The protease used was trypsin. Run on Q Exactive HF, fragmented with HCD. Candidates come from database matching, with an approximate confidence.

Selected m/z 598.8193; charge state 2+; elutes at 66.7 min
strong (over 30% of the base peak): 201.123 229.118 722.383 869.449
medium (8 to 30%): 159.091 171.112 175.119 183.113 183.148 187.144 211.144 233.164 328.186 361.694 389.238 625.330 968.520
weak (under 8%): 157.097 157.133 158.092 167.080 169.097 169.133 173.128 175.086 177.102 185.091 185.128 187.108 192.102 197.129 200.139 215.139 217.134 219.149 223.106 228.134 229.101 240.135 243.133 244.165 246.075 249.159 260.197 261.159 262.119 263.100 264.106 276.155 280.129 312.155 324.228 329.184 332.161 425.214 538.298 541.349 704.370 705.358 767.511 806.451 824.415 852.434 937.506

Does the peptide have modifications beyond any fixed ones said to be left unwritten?
No, there is none to report.

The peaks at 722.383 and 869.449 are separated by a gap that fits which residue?
It works out to 147.066, which fits phenylalanine (F) (residue mass 147.068).

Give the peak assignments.
y1 at 175.119, y3 at 425.214, y4 at 538.298, y5 at 625.330, y6 at 722.383, y6++ at 361.694, y7 at 869.449, y8 at 968.520, b2 at 229.118, b3 at 328.186, y1-NH3 at 158.092, y6-H2O at 704.370, y6-NH3 at 705.358, a2 at 201.123, internal PS-CO at 157.097, internal PS-H2O at 167.080, internal PS at 185.091, internal FPS at 332.161

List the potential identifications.
DLVFPSLSYR
Certainty: very strong

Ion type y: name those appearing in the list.
y1, y3, y4, y5, y6, y7 and y8.

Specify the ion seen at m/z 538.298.
m/z: 538.298 | Ion: y4 | Description: the last 4 residues (LSYR), charge 1+

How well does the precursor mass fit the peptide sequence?
Error in ppm: +0.3 (calculated m/z 598.8191).